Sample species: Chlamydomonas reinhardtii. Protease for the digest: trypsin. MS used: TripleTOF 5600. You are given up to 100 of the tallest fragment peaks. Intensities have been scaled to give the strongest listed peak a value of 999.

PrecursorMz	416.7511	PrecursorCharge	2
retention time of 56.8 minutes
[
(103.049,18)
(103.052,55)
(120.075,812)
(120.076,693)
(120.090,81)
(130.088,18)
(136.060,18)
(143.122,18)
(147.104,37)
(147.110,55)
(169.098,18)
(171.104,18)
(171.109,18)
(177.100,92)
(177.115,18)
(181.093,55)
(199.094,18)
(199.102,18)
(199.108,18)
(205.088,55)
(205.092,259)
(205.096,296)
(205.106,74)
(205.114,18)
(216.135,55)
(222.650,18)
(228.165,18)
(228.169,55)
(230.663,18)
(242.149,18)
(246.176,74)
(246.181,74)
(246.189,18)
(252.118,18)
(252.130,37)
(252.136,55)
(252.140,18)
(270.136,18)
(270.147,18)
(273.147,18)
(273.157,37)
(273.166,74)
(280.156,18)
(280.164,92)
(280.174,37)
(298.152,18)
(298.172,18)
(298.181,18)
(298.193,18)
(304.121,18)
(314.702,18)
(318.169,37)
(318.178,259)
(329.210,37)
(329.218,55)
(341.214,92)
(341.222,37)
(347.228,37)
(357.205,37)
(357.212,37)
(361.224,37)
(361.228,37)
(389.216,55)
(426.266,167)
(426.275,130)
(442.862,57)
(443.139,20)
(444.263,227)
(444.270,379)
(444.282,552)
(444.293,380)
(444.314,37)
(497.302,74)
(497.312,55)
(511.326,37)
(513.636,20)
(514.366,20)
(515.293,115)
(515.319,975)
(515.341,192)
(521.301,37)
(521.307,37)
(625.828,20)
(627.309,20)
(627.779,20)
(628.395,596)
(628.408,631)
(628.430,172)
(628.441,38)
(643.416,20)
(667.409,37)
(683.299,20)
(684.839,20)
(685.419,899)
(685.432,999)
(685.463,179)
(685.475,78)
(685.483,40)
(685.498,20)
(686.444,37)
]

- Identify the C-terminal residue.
  Lysine, i.e. K.

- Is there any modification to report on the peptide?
  No, there is none to report.

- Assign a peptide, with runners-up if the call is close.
  1. FGLAPTVK [0.99]

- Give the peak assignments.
  y1-NH3+ = 130.09, y1+ = 147.11, a2+ = 177.10, b2+ = 205.10, y2-H2O+ = 228.17, int GLA = 242.15, y2+ = 246.18, int PTV-H2O = 280.16, int PTV = 298.17, y6++ = 314.70, b3+ = 318.18, y3-H2O+ = 329.22, y3+ = 347.23, a4+ = 361.22, b4+ = 389.22, y4-H2O+ = 426.28, y4+ = 444.28, y5-H2O+ = 497.31, y5+ = 515.32, y6+ = 628.41, y7-H2O+ = 667.41, y7+ = 685.42